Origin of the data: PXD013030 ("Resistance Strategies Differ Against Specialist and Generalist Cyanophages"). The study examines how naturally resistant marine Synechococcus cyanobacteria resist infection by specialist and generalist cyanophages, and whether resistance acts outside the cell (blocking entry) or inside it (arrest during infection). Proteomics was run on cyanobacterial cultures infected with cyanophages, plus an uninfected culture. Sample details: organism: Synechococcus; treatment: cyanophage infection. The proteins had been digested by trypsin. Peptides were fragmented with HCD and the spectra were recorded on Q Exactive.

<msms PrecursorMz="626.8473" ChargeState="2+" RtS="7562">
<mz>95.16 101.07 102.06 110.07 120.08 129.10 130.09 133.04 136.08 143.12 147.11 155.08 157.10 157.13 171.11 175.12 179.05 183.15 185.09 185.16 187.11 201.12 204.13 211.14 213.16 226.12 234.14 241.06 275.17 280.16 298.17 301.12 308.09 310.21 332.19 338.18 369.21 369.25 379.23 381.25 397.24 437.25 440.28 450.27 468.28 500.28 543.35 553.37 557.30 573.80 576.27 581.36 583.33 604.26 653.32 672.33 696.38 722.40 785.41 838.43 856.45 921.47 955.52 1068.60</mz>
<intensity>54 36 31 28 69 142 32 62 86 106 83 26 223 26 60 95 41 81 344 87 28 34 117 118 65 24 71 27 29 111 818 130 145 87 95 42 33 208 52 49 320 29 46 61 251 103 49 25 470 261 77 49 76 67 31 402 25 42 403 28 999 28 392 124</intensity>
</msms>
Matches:
- SPLVAIDGPAGAGK [near certain]
Modifications: none | Chemical formula: C55H93N15O18 | Calculated mass: 1251.6823 Da | Error: -1.8 ppm | Cleavages seen: 12 of 13 | Precursor neutral mass: 1251.680 Da
Explained peaks: 129.10: y1-18, 130.09: y1-17, 143.12: int. VA-28, 147.11: y1, 155.08: int. GP, 157.10: a2, 171.11: int. VA, 183.15: int. PL-28, 185.09: b2, 185.16: int. LV-28, 187.11: y2-17, 204.13: y2, 211.14: int. PL, 213.16: int. LV, 226.12: int. GPA, 275.17: y3, 280.16: b3-18, 298.17: b3, 310.21: int. PLV, 332.19: y4, 369.25: a4, 379.23: b4-18, 381.25: int. PLVA, 397.24: b4, 440.28: a5, 450.27: b5-18, 468.28: b5, 500.28: y6, 553.37: a6, 557.30: y7, 581.36: b6, 583.33: y13^2, 672.33: y8, 696.38: b7, 785.41: y9, 838.43: y10-18, 856.45: y10, 955.52: y11, 1068.60: y12